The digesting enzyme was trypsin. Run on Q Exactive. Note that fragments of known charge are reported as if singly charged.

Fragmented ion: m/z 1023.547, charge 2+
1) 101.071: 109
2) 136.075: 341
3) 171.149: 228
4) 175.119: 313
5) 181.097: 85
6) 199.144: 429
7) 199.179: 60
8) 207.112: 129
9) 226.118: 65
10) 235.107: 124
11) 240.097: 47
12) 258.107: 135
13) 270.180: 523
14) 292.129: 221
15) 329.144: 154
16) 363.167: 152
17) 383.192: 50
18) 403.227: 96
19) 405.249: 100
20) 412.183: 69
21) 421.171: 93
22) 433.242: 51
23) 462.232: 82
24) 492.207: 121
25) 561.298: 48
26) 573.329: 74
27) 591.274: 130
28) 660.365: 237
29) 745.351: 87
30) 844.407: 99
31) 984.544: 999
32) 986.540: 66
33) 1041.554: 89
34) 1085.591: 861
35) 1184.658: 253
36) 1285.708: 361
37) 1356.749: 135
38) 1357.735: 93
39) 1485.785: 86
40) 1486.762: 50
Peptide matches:
#1 VVAYQEATVTPQVSGIIDR (prob. 0.99)
Chemical formula: C90H148N24O30 | Calculated mass: 2045.0793 Da | Bond coverage: 13 of 18 | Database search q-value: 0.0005 | Precursor neutral mass: 2045.079 Da
Peak labels: {"175.119": "y1+", "403.227": "y3+", "573.329": "y5+", "660.365": "y6+", "984.544": "y9+", "1085.591": "y10+", "1184.658": "y11+", "1285.708": "y12+", "1356.749": "y13+", "1485.785": "y14+", "199.144": "b2+", "270.180": "b3+", "433.242": "b4+", "561.298": "b5+", "171.149": "a2+", "405.249": "a4+", "207.112": "int AY-CO", "226.118": "int PQ", "235.107": "int AY", "240.097": "int QE-H2O", "258.107": "int QE", "292.129": "int YQ", "329.144": "int QEA", "363.167": "int AYQ", "421.171": "int YQE", "462.232": "int VAYQ", "492.207": "int AYQE", "101.071": "Q immonium", "136.075": "Y immonium"}